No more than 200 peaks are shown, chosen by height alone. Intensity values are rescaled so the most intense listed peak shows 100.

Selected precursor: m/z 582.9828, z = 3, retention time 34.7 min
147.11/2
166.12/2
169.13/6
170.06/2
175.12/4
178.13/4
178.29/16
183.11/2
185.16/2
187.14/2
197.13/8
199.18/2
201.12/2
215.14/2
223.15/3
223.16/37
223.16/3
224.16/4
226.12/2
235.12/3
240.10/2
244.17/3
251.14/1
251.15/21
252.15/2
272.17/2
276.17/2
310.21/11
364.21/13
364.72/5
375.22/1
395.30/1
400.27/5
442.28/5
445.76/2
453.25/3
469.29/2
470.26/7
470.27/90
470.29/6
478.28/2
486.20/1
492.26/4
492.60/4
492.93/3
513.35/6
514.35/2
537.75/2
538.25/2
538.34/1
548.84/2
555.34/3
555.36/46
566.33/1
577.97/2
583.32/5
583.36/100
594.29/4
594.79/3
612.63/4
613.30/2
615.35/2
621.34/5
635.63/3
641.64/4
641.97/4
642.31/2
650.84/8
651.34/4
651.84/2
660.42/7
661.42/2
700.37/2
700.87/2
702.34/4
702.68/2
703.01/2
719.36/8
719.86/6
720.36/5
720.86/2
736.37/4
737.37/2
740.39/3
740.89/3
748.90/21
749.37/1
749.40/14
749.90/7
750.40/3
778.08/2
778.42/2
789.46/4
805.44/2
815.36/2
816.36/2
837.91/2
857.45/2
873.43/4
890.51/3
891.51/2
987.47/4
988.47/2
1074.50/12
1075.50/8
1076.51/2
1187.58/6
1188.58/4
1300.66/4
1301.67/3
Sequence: HIPVLISNHDTMLTR
Reliability: secure, 99%
Calculated mass: 1745.9247 Da; Precursor mass error: +1.1 ppm; Intensity explained: 32%; Cleavages seen: 12 of 14; Protein's organism: Escherichia coli
Identified fragments: 223.16 a2; 251.15 b2; 748.90 y13++; 749.40 y13++ M+1; 1074.50 y9; 310.21 int. IPV; 650.84 y11++; 1075.50 y9 M+1; 749.90 y13++ M+2; 1187.58 y10; 621.34 y5; 594.29 y10++; 736.37 y6; 175.12 y1; 987.47 y8; 1300.66 y11; 651.34 y11++ M+1; 873.43 y7; 1188.58 y10 M+1; 224.16 a2 M+1; 740.39 y13-NH3++; 1301.67 y11 M+1; 594.79 y10++ M+1; 740.89 y13-NH3++ M+1; 750.40 y13++ M+3; 252.15 b2 M+1; 988.47 y8 M+1; 805.44 y14++; 276.17 y2; 538.25 y9++ M+1; 537.75 y9++; 737.37 y6 M+1; 651.84 y11++ M+2; 700.87 y12++ M+1; 1076.51 y9 M+2; 700.37 y12++

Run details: This sample is of Escherichia coli origin. The peptides result from digestion with trypsin. MS used: Orbitrap Fusion Lumos.